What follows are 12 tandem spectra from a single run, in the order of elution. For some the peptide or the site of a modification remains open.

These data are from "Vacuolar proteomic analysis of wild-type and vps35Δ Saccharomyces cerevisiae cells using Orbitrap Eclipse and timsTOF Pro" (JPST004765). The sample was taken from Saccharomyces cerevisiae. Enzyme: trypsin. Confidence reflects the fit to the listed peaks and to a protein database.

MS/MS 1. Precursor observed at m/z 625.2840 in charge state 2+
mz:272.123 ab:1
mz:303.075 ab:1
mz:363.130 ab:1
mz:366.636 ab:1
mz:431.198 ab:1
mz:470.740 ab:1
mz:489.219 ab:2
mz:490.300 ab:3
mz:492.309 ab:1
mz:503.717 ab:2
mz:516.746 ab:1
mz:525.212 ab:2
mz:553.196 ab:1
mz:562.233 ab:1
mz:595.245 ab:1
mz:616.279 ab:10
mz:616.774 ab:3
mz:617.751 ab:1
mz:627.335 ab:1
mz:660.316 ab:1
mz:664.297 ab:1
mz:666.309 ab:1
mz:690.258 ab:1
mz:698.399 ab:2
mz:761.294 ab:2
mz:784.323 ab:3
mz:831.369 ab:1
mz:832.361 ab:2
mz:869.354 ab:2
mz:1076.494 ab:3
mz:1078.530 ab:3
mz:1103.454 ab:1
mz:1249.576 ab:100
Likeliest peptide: HSLQC[Carbamidomethyl]ENFSK [90%]
Mass error: -1.8 ppm; Organism: Saccharomyces cerevisiae
Peaks accounted for: 616.279 prec-18^2, 616.774 prec-17^2, 784.323 y6, 869.354 b7, 1103.454 b9

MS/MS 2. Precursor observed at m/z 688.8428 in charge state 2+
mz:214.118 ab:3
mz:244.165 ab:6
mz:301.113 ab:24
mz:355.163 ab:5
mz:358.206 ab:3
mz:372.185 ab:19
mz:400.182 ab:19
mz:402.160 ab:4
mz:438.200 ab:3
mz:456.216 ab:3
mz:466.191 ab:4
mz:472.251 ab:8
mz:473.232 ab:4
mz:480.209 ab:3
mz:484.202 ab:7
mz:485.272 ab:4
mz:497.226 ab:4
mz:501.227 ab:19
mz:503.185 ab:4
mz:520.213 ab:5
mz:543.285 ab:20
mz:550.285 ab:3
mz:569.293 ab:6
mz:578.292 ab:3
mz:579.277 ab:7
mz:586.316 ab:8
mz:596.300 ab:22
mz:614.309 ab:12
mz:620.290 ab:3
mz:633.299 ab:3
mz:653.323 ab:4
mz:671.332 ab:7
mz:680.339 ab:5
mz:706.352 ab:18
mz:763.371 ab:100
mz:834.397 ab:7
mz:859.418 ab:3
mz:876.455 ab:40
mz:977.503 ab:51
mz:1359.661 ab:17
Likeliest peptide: GENVTLGYANNPK [99%]
Mass error: -1.6 ppm; Organism: Saccharomyces cerevisiae
Peaks accounted for: 214.118 internal NV, 244.165 y2, 301.113 b3, 358.206 y3, 372.185 a4, 400.182 b4, 472.251 y4, 473.232 a5, 484.202 b5-17, 501.227 b5, 543.285 y5, 586.316 a6, 596.300 b6-18, 614.309 b6, 653.323 b7-18, 671.332 b7, 706.352 y6, 763.371 y7, 834.397 b8, 859.418 y8-17, 876.455 y8, 977.503 y9

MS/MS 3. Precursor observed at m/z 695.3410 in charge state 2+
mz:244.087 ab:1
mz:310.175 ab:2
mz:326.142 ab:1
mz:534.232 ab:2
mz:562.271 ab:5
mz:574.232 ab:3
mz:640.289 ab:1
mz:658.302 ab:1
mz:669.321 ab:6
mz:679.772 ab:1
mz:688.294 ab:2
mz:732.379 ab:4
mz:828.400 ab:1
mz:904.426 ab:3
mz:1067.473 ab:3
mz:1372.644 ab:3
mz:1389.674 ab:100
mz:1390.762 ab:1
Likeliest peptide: KLDEGDGISNWR [90%]
Mass error: -0.7 ppm; Organism: Saccharomyces cerevisiae
Peaks accounted for: 562.271 y4, 640.289 b6-18, 658.302 b6, 732.379 y6, 828.400 b8, 904.426 y8, 1389.674 prec

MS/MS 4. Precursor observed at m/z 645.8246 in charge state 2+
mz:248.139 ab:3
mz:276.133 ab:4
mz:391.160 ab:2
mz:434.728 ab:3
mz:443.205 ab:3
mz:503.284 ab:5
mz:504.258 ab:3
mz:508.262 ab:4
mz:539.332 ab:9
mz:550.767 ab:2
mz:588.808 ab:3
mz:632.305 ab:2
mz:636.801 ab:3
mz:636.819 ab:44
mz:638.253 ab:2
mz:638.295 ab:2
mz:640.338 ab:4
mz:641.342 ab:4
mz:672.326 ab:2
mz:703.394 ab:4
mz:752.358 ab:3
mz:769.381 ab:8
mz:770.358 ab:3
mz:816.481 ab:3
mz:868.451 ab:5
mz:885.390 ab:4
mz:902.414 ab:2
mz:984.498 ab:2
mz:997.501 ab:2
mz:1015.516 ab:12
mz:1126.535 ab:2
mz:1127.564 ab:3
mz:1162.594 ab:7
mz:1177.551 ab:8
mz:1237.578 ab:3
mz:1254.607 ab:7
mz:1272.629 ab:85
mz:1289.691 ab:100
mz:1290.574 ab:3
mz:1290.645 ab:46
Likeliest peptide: QFFVEHNIEK [99%]
Mass error: -4.5 ppm; Organism: Saccharomyces cerevisiae
Peaks accounted for: 248.139 a2, 276.133 b2, 434.728 y7^2, 443.205 b7-17^2, 503.284 y4, 504.258 b4-18, 508.262 b8^2, 636.819 prec-18^2, 640.338 y5, 752.358 y6-17, 769.381 y6, 770.358 b6-18, 868.451 y7, 885.390 b7-17, 902.414 b7, 997.501 b8-18, 1126.535 b9-18, 1162.594 y9, 1290.645 prec

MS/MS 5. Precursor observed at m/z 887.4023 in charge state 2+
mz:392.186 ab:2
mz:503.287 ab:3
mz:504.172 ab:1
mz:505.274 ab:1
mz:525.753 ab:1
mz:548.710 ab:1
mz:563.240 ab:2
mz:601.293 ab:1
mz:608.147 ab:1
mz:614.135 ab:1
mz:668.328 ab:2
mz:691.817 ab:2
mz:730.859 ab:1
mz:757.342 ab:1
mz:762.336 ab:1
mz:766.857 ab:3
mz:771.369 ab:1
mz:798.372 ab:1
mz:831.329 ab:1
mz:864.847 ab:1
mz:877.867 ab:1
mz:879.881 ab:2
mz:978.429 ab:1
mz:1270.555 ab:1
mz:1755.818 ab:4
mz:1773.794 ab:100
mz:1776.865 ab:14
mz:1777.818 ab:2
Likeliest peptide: DIYLYEHGSQEYEK [60%]
Peaks accounted for: 392.186 b3, 505.274 b4, 668.328 b5, 691.817 y11^2, 1773.794 prec

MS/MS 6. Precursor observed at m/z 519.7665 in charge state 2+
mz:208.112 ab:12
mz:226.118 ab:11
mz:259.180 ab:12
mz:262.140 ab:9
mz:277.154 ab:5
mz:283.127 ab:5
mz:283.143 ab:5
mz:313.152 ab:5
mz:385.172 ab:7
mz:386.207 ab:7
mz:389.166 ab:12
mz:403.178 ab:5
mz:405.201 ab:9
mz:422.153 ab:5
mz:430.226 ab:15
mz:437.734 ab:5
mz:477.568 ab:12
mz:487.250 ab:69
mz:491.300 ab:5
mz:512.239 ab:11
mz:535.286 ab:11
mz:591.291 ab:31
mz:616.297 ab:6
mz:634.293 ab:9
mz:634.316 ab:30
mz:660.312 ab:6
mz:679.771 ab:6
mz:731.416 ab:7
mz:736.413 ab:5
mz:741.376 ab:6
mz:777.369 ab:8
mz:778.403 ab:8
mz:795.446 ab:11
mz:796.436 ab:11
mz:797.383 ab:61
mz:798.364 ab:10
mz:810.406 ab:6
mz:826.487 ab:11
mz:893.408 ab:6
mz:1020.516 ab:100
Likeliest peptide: QIYFGPADK [99%]
Mass error: +0.2 ppm; Organism: Saccharomyces cerevisiae
Peaks accounted for: 226.118 internal GPA, 262.140 y2, 430.226 y4, 487.250 y5, 591.291 b5-18, 616.297 y6-18, 634.316 y6, 797.383 y7

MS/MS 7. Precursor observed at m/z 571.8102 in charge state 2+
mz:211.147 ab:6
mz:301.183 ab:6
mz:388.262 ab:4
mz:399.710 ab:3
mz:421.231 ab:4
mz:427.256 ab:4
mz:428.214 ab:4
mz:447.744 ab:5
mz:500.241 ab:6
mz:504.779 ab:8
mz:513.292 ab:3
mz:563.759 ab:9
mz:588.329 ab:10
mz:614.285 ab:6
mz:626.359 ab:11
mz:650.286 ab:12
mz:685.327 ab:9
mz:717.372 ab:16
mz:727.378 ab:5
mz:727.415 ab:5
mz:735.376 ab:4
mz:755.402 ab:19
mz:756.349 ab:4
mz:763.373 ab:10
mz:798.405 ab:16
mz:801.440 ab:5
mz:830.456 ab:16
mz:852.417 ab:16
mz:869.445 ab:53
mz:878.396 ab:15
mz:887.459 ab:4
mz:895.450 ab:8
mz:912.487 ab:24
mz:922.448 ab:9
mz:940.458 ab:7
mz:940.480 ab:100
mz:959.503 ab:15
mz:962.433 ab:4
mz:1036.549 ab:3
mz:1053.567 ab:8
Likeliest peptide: AALDRVENALA [99%]
Mass error: -2.9 ppm; Organism: Saccharomyces cerevisiae
Peaks accounted for: 428.214 internal ENAL, 500.241 internal DRVE, 626.359 b6, 755.402 b7, 852.417 b8-17, 869.445 b8, 887.459 y8, 912.487 a9, 940.480 b9, 1053.567 b10

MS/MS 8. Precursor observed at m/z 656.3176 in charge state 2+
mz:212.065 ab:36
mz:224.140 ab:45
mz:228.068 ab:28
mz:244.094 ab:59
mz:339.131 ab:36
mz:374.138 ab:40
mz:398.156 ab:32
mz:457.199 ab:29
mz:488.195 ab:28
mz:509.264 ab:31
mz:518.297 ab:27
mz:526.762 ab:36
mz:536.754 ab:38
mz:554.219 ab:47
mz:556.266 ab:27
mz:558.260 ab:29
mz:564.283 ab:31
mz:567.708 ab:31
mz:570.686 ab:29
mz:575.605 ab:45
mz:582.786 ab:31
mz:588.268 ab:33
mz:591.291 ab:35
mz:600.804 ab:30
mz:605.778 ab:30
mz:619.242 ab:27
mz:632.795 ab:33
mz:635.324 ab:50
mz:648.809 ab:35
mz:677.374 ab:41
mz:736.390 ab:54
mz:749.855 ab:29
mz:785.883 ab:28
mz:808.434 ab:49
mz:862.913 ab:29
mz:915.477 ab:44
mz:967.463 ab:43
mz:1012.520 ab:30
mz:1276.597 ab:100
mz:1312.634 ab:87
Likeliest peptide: NNAGFMQSLTTK [90%]
Mass error: -6.3 ppm; Organism: Saccharomyces cerevisiae
Peaks accounted for: 212.065 b2-17, 677.374 y6, 808.434 y7, 1012.520 y9

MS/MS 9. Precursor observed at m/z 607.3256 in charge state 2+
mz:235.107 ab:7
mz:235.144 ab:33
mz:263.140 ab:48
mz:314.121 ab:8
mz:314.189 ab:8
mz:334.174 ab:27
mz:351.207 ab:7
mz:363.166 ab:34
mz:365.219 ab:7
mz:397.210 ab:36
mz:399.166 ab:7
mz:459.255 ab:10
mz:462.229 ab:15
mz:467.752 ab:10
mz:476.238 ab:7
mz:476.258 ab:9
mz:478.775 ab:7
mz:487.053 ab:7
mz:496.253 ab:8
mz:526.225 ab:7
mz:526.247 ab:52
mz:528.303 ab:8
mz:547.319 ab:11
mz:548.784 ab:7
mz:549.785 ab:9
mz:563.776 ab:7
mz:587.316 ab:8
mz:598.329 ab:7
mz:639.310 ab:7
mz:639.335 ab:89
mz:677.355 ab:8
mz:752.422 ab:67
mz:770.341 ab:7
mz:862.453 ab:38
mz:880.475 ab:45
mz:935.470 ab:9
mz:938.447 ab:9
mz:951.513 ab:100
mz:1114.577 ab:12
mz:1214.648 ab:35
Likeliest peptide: VYAQLLESYK [99%]
Mass error: -2.0 ppm; Organism: Saccharomyces cerevisiae
Peaks accounted for: 235.107 internal YA, 235.144 a2, 263.140 b2, 334.174 b3, 363.166 internal YAQ, 397.210 y3, 462.229 b4, 467.752 y8-17^2, 476.258 y8^2, 526.247 y4, 548.784 y9-18^2, 598.329 prec-18^2, 639.335 y5, 752.422 y6, 862.453 y7-18, 880.475 y7, 951.513 y8, 1114.577 y9

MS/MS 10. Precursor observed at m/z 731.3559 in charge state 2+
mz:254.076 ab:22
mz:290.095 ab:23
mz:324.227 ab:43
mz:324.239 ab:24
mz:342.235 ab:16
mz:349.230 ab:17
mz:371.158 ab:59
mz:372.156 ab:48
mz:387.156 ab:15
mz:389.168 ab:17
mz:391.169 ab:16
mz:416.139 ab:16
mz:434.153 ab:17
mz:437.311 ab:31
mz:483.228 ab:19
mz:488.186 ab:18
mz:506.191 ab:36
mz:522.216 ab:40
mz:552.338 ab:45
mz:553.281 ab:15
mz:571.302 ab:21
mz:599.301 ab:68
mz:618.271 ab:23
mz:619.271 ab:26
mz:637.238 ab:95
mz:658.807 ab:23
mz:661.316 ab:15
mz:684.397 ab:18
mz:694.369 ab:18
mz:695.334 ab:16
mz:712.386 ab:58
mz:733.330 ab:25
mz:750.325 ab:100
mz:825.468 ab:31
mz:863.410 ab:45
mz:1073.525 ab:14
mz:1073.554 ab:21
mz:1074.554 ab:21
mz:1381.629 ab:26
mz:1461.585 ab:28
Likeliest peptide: DSSVPLIIDSSGSAN [90%]
Mass error: -1.5 ppm; Organism: Saccharomyces cerevisiae
Peaks accounted for: 290.095 b3, 324.227 internal PLI, 371.158 b4-18, 389.168 b4, 437.311 internal PLII, 522.216 y6, 552.338 internal PLIID, 599.301 b6, 637.238 y7, 694.369 b7-18, 712.386 b7, 750.325 y8, 825.468 b8, 863.410 y9, 1073.554 y11, 1074.554 y11 isotope

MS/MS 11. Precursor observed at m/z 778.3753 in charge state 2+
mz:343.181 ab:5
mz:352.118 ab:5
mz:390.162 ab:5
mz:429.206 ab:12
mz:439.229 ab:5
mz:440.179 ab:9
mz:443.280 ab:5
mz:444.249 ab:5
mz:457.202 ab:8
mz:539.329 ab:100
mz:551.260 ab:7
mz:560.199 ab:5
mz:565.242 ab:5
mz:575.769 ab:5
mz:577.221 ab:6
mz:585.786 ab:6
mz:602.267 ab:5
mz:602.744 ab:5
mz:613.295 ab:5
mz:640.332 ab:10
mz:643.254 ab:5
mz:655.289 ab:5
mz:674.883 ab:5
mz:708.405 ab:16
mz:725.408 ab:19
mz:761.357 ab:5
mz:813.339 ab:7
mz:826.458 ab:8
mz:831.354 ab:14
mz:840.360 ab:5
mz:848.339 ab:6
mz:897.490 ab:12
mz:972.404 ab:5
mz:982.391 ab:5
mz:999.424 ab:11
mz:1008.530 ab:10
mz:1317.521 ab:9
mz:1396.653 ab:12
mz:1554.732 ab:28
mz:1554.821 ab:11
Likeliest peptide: DGNGLSDATWPPGLR [90%]
Mass error: -4.3 ppm; Organism: Saccharomyces cerevisiae
Peaks accounted for: 429.206 a5, 440.179 b5-17, 457.202 b5, 539.329 y5, 725.408 y6, 813.339 b9-18, 826.458 y7, 831.354 b9, 897.490 y8, 999.424 b10-18

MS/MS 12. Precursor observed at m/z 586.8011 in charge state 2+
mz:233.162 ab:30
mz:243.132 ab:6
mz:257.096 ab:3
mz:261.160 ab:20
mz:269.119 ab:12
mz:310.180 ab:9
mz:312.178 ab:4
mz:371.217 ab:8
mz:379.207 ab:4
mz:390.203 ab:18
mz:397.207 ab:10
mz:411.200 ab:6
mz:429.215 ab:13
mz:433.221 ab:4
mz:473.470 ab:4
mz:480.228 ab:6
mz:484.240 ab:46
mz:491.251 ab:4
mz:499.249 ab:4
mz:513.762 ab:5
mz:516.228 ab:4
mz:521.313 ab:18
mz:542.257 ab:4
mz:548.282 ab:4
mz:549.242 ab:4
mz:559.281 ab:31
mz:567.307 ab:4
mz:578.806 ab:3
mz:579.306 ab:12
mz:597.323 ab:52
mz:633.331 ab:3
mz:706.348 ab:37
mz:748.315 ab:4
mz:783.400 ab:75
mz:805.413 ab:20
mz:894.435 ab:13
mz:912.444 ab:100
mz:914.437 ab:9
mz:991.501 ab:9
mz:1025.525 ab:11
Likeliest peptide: FLEWISSYK [99%]
Mass error: -3.2 ppm; Organism: Saccharomyces cerevisiae
Peaks accounted for: 233.162 a2, 243.132 internal LE, 261.160 b2, 310.180 y2, 390.203 b3, 397.207 y3, 411.200 internal LEW-18, 429.215 internal LEW, 484.240 y4, 579.306 y5-18, 597.323 y5, 783.400 y6, 894.435 y7-18, 912.444 y7, 1025.525 y8